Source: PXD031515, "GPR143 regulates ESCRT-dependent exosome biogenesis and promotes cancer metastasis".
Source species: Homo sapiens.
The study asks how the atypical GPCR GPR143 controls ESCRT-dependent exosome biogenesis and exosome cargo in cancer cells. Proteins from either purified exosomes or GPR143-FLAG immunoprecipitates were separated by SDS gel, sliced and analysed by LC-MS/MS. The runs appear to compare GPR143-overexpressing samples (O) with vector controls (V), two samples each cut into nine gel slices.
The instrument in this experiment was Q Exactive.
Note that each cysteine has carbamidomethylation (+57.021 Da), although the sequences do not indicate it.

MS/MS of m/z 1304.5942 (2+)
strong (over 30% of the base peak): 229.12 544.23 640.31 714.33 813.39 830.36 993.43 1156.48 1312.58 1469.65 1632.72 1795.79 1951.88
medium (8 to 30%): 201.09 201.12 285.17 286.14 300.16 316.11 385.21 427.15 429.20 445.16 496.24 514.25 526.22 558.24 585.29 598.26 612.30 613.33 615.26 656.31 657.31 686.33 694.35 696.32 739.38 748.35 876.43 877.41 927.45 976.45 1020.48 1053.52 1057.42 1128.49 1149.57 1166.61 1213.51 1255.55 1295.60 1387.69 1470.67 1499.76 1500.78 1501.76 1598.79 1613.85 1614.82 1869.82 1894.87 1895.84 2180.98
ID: unassigned
Observed mass: 2607.174 Da